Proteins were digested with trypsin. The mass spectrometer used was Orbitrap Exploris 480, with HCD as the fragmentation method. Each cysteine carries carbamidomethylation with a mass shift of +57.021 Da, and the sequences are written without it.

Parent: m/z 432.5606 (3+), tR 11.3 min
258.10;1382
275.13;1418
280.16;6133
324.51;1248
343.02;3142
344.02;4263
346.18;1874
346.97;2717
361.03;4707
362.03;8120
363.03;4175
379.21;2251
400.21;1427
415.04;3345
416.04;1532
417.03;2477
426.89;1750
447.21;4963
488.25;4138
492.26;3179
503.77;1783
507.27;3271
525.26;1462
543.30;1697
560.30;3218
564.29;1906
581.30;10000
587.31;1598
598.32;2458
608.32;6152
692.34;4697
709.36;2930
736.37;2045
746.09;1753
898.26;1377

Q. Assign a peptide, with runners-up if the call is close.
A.
  HHTAIQTQGFR [99%]

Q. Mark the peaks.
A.
- 379.21: y3
- 507.27: y4
- 608.32: y5
- 736.37: y6
- 275.13: b2
- 447.21: b4
- 560.30: b5
- 426.89: prec-NH3^3

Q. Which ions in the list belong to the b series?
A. b2, b4 and b5.